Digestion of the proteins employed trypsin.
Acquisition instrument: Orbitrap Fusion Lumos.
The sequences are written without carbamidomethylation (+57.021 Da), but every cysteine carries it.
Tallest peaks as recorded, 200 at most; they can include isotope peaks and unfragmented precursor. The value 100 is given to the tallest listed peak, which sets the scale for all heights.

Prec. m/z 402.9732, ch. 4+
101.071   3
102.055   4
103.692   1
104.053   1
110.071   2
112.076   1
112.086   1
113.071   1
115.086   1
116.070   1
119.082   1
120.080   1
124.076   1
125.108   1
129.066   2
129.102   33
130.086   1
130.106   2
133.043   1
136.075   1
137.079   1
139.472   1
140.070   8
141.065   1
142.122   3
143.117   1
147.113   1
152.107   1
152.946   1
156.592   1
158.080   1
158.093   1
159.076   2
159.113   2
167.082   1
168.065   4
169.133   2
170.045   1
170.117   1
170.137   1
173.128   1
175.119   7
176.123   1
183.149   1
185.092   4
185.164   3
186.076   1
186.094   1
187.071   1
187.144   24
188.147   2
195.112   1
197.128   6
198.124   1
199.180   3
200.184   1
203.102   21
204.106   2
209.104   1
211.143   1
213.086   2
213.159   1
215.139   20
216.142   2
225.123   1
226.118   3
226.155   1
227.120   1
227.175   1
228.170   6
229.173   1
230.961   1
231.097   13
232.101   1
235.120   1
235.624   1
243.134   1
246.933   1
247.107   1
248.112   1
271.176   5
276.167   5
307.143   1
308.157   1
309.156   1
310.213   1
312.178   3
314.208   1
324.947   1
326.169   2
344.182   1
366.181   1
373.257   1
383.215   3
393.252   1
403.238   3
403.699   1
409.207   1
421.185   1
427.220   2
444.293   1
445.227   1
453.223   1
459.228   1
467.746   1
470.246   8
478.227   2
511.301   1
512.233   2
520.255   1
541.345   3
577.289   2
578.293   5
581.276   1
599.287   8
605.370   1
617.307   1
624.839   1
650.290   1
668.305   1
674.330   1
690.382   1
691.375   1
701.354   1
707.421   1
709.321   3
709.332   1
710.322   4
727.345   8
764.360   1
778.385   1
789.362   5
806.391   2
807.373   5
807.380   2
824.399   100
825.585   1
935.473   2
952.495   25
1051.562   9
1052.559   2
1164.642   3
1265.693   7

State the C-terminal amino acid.
R (arginine).

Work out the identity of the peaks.
  824.399 y7
  952.495 y8
  187.144 internal IT-CO
  203.102 a2
  215.139 internal IT
  231.097 b2
  1051.562 y9
  470.246 y4
  727.345 y6
  599.287 y5
  175.119 y1
  1265.693 y11
  228.170 internal VK
  197.128 internal IT-H2O
  807.373 y7-NH3
  710.322 y6-NH3
  102.055 immonium E
  226.118 internal PQ
  312.178 y2
  101.071 immonium Q
  1164.642 y10
  185.164 internal IV-CO
  383.215 y3
  935.473 y8-NH3
  326.169 b3-H2O
  110.071 immonium H
  188.147 internal IT-CO isotope
  204.106 a2 isotope
  216.142 internal IT isotope
  1052.559 y9 isotope
  427.220 b4-H2O
  806.391 y7-H2O
  213.086 b2-H2O
  159.076 internal SA
  344.182 b3
  650.290 internal PQESAH
  232.101 b2 isotope
  581.276 y5-H2O
  467.746 y8-H2O 2+
  445.227 b4
  314.208 internal TIV
  198.124 internal PQ-CO
  225.123 internal EI-H2O
  226.155 internal KP
  156.592 y2 2+
  624.839 y11-NH3 2+
  213.159 internal IV
  709.332 y6-H2O
  243.134 internal EI
  141.065 internal SA-H2O
  176.123 y1 isotope
  229.173 internal VK isotope
  112.086 immonium R-NH3
  158.093 y1-NH3
  235.624 y4 2+
  453.223 y4-NH3
  209.104 internal AH
  227.120 internal PQ isotope

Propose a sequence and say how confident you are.
TEITIVKPQESAHR
How sure: secure, 99%
Close rivals: none found

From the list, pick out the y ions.
y1, y2, y3, y4, y5, y6, y7, y8, y9, y10 and y11.